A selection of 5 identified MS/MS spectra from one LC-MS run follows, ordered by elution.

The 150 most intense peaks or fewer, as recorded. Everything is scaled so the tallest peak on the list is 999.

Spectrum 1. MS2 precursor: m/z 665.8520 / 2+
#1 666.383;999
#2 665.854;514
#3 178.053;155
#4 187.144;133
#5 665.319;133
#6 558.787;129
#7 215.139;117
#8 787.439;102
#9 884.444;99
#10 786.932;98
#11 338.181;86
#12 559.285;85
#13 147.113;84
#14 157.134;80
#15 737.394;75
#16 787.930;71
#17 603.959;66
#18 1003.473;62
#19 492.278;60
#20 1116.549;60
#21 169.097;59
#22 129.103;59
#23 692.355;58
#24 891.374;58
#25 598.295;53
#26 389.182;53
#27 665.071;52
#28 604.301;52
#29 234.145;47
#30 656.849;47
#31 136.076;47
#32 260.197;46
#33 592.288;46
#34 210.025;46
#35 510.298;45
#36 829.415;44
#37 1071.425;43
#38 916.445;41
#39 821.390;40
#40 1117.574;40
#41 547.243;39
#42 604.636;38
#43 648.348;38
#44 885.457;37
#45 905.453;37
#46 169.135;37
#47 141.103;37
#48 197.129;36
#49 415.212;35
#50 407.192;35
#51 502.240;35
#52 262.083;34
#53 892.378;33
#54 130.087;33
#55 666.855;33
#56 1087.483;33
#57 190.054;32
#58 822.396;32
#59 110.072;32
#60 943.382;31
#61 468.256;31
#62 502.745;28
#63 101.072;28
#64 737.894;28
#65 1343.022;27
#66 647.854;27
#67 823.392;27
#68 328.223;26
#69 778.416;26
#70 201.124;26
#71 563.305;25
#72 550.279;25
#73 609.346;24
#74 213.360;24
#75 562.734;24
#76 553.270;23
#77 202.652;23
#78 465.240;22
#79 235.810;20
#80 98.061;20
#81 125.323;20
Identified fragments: 147.113: y1+, 692.355: y8+, 829.415: y9+, 415.212: y9++, 916.445: y10+, 1003.473: y11+, 502.240: y11++, 1116.549: y12+, 558.787: y12++, 215.139: b2+, 328.223: b3+, 129.103: y1-H2O+, 130.087: y1-NH3+, 550.279: y12-NH3++, 197.129: b2-H2O+, 468.256: b10-H2O++, 187.144: a2+, 656.849: precursor-H2O++, 665.854: precursor++, 110.072: H immonium, 502.745: y11++ iso1, 559.285: y12++ iso1
Best hit: TILSSHGGISSSGK
Assignment confidence: high
Modified residues: none
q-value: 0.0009

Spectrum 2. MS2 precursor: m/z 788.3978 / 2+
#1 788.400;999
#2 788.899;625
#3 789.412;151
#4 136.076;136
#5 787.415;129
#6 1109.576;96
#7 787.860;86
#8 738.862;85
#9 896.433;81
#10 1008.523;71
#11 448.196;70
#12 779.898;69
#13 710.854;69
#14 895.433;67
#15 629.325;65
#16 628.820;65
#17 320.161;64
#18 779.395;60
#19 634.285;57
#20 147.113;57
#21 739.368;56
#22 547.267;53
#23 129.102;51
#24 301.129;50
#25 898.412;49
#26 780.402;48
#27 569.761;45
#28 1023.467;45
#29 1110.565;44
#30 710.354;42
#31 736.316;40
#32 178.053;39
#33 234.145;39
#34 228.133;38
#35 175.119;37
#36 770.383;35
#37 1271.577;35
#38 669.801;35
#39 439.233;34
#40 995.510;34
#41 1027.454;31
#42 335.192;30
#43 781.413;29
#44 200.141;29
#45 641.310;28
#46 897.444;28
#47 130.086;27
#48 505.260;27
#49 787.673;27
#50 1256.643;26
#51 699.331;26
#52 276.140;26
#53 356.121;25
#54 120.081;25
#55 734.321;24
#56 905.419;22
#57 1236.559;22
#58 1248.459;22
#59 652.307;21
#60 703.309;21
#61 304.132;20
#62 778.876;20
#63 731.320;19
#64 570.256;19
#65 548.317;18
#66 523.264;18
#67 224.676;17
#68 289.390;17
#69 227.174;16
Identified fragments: 147.113: y1+, 234.145: y2+, 335.192: y3+, 652.307: y6+, 895.433: y8+, 1008.523: y9+, 1109.576: y10+, 1256.643: y11+, 628.820: y11++, 710.354: y12++, 738.862: y13++, 320.161: b3+, 130.086: y1-NH3+, 505.260: y5-H2O+, 129.102: a2+, 779.395: precursor-H2O++, 788.400: precursor++, 120.081: F immonium, 136.076: Y immonium, 629.325: y11++ iso1, 710.854: y12++ iso1, 739.368: y13++ iso1, 779.898: precursor-H2O++ iso1, 780.402: precursor-H2O++ iso2, 788.899: precursor++ iso1
Best hit: VGYFTLDKESTTSK
Assignment confidence: very high
Modified residues: none
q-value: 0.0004

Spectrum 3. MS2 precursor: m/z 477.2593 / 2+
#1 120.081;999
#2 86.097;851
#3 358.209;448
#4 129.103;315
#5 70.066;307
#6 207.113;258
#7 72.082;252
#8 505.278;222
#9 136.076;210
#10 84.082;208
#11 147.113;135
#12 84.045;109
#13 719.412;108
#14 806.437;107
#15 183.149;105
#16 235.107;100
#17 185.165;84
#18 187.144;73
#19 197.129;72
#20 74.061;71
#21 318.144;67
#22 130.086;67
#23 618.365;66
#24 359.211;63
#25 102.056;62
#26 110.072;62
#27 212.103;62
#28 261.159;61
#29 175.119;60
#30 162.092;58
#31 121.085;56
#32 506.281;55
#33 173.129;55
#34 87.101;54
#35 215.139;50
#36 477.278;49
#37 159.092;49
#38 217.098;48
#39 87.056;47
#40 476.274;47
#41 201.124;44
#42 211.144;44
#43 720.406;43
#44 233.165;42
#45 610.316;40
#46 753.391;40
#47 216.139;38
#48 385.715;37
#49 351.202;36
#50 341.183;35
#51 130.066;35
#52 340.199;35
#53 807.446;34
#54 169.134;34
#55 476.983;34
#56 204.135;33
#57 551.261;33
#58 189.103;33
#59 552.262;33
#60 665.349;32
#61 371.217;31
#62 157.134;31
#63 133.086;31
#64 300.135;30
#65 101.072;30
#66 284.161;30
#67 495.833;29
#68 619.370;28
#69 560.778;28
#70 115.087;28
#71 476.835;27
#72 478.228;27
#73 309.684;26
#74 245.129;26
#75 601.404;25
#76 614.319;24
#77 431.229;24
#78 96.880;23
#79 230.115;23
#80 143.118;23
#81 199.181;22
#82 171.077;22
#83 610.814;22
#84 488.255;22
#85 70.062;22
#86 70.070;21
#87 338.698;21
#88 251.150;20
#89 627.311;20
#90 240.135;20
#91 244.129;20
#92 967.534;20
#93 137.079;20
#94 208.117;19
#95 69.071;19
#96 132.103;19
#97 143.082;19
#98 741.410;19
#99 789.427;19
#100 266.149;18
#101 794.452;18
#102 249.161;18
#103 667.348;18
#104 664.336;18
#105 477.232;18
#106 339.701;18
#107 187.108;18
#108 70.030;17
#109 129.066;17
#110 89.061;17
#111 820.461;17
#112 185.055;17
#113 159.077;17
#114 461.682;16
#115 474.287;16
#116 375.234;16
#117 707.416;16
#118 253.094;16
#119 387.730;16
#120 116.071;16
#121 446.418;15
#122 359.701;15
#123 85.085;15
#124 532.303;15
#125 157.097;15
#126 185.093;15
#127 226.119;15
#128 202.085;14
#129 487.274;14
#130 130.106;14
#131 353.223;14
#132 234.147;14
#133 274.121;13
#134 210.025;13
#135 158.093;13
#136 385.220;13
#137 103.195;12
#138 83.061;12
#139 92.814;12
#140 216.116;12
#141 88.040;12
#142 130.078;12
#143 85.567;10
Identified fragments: 147.113: y1+, 261.159: y2+, 358.209: y3+, 505.278: y4+, 618.365: y5+, 309.684: y5++, 719.412: y6+, 806.437: y7+, 235.107: b2+, 129.103: y1-H2O+, 130.086: y1-NH3+, 244.129: y2-NH3+, 340.199: y3-H2O+, 341.183: y3-NH3+, 488.255: y4-NH3+, 351.202: y6-H2O++, 789.427: y7-NH3+, 217.098: b2-H2O+, 318.144: b3-H2O+, 431.229: b4-H2O+, 207.113: a2+, 187.144: internal-TL-CO, 197.129: internal-TL-H2O, 212.103: internal-PN, 215.139: internal-TL, 245.129: internal-FP, 70.066: P immonium, 74.061: T immonium, 84.082: K-NH3 immonium, 86.097: L/I immonium, 87.056: N immonium, 120.081: F immonium, 85.085: K-NH3 immonium iso1, 87.101: L/I immonium iso1, 121.085: F immonium iso1, 208.117: a2+ iso1, 359.211: y3+ iso1, 506.281: y4+ iso1, 619.370: y5+ iso1, 807.446: y7+ iso1
Best hit: FSTLFPNK
Assignment confidence: very high
Modified residues: none
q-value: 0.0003

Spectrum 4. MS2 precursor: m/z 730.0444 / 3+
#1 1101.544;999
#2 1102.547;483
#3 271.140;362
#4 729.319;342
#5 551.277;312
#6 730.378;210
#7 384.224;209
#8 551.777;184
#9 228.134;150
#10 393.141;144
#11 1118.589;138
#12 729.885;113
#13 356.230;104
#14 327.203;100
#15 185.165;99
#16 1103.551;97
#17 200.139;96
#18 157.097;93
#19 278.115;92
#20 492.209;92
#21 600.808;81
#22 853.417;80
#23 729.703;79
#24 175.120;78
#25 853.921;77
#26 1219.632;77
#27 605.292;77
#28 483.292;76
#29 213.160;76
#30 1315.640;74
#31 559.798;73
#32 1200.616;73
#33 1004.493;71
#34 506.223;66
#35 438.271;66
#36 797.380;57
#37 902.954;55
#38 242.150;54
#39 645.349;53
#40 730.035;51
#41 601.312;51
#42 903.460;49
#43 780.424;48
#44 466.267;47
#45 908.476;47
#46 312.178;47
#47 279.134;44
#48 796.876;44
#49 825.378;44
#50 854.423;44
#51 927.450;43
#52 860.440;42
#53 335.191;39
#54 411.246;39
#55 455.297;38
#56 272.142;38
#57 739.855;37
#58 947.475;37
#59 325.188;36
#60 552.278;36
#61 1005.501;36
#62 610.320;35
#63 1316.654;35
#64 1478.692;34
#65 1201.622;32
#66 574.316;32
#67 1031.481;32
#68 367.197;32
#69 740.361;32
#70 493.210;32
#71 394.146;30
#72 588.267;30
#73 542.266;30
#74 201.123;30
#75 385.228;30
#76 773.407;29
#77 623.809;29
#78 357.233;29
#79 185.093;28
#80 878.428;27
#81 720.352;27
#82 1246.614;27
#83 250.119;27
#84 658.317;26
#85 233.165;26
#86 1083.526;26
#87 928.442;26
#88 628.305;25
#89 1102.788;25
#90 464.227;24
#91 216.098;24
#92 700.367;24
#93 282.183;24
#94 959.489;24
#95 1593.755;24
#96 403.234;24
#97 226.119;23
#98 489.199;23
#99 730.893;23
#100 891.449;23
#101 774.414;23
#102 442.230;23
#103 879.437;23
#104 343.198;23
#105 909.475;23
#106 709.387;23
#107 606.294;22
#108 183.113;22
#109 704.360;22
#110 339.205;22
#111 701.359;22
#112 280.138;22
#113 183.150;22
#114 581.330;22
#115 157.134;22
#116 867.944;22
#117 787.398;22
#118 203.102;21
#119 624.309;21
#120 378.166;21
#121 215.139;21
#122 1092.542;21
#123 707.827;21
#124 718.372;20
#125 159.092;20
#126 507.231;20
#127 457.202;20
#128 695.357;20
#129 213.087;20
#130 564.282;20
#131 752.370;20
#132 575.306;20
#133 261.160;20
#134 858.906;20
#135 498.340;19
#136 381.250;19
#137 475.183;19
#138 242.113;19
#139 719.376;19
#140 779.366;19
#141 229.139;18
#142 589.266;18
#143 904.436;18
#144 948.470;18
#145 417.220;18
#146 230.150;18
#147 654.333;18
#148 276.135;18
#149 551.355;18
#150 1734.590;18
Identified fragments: 175.120: y1+, 312.178: y2+, 411.246: y3+, 574.316: y4+, 645.349: y5+, 773.407: y6+, 860.440: y7+, 947.475: y8+, 1004.493: y9+, 1101.544: y10+, 551.277: y10++, 1200.616: y11+, 600.808: y11++, 1315.640: y12+, 658.317: y12++, 1478.692: y13+, 739.855: y13++, 796.876: y14++, 853.417: y15++, 902.954: y16++, 959.489: y17++, 157.097: b2+, 271.140: b3+, 384.224: b4+, 483.292: b5+, 1083.526: y10-H2O+, 542.266: y10-H2O++, 367.197: b4-NH3+, 466.267: b5-NH3+, 356.230: a4+, 455.297: a5+, 185.165: internal-LV-CO, 200.139: internal-NL-CO, 213.160: internal-LV, 216.098: internal-SQ, 228.134: internal-NL, 242.113: internal-PGS, 250.119: internal-NY-CO, 278.115: internal-NY, 327.203: internal-VNL, 378.166: internal-YDV, 393.141: internal-NYD, 457.202: internal-PGSSQ, 492.209: internal-NYDV, 506.223: internal-INYD, 229.139: internal-NL iso1, 272.142: b3+ iso1, 357.233: a4+ iso1, 385.228: b4+ iso1, 394.146: internal-NYD iso1, 493.210: internal-NYDV iso1, 507.231: internal-INYD iso1, 551.777: y10++ iso1, 552.278: y10++ iso2, 601.312: y11++ iso1, 740.361: y13++ iso1, 774.414: y6+ iso1, 797.380: y14++ iso1, 853.921: y15++ iso1, 854.423: y15++ iso2, 903.460: y16++ iso1, 948.470: y8+ iso1, 1005.501: y9+ iso1, 1102.547: y10+ iso1, 1103.551: y10+ iso2, 1201.622: y11+ iso1, 1316.654: y12+ iso1
Best hit: GVNLVINYDVPGSSQAYVHR
Assignment confidence: very high
Modified residues: none
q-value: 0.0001

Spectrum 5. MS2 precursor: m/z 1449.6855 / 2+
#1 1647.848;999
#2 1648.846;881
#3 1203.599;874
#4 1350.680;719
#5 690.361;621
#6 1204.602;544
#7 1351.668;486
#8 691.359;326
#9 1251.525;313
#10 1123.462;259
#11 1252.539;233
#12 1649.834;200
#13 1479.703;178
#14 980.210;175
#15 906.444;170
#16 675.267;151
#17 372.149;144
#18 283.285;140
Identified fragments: 690.361: y6+, 906.444: y8+, 1203.599: y11+, 1350.680: y12+, 1647.848: y15+, 372.149: b3+, 1123.462: b10+, 1251.525: b11+, 675.267: b6-H2O+, 691.359: y6+ iso1, 1204.602: y11+ iso1, 1648.846: y15+ iso1
Best hit: DQQSSFSSQQQPSIFPSLSEPFANNK
Assignment confidence: high
Modified residues: none
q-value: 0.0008

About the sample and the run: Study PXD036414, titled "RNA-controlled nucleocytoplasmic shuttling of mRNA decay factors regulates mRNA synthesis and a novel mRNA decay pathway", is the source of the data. Organism: Saccharomyces cerevisiae. Sample conditions: treatment: anti-FLAG pull-down (bait Xrn1-FLAG); extract: SDS-PAGE in-gel tryptic digest. Enzyme used for proteolysis: trypsin. Recorded with HCD fragmentation (instrument: Q Exactive).